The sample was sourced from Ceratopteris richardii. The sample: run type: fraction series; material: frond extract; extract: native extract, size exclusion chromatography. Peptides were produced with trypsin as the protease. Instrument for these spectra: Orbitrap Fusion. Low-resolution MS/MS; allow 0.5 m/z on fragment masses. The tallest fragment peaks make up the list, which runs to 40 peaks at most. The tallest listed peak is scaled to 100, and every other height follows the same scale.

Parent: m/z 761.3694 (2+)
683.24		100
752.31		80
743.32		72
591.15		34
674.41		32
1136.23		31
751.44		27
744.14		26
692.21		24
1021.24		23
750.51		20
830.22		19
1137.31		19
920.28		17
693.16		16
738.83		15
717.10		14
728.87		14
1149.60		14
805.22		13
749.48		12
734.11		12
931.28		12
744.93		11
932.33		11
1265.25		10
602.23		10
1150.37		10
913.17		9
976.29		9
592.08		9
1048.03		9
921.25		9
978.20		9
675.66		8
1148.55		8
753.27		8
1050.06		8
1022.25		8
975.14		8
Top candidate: GVTQDTDLTTDDLK
Certainty: 0.99
PTMs: none; Chemical formula: C62H104N16O28; Theoretical neutral mass: 1520.7206 Da; Mass error: +2.4 ppm; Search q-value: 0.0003; Protein match: Pyruvate, phosphate dikinase (KP509_21G000900, A0A8T2S8S2); Organism: Ceratopteris richardii; Precursor neutral mass: 1520.724 Da; Order not shown by the fragments: G1-V2, T3-Q4, T10-K14
Ion assignments: 591.15 y(5), 692.21 y(6), 805.22 y(7), 920.28 y(8), 1021.24 y(9), 1136.23 y(10), 683.24 y(12)++, 602.23 b(6), 717.10 b(7), 830.22 b(8), 931.28 b(9), 913.17 b(9)-H2O, 752.31 precursor-H2O++, 592.08 y(5) M+1, 921.25 y(8) M+1, 1022.25 y(9) M+1, 1137.31 y(10) M+1